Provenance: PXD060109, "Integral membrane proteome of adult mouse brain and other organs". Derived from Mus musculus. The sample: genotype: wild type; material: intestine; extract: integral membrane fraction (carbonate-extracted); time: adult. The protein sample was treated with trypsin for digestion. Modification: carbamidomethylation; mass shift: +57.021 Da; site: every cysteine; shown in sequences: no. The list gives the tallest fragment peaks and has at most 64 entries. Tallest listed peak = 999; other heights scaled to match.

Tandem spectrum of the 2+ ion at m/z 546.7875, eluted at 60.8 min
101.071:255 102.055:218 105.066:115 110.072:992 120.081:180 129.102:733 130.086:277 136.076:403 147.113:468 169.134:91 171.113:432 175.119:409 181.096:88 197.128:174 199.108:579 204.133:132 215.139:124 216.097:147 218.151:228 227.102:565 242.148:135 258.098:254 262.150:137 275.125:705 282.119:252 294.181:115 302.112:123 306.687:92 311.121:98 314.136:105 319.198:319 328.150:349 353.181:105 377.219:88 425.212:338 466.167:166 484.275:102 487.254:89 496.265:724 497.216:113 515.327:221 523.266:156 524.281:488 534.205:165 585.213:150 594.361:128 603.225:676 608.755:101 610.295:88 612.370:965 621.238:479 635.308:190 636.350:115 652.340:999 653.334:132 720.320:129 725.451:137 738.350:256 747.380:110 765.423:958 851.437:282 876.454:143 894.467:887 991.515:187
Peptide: TPQ[Deamidated]IQVYSR 99%
PTMs: deamidation on Q3 | Formula: C48H77N13O16 | Share of listed intensity explained: 40% | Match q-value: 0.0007 | Source protein: Beta-2-microglobulin (B2m, P01887) | Protein positions: 24-32 | Residues whose order the peaks leave open: none
Fragment matches: 652.340: y5, 765.423: y6, 894.467: y7, 496.265: y8++, 199.108: b2, 524.281: y4, 171.113: a2, 175.119: y1, 136.076: immonium Y, 328.150: b3, 425.212: y3, 101.071: immonium Q, 635.308: y5-NH3, 991.515: y8, 876.454: y7-H2O, 262.150: y2, 311.121: b3-NH3, 487.254: y8-H2O++, 181.096: b2-H2O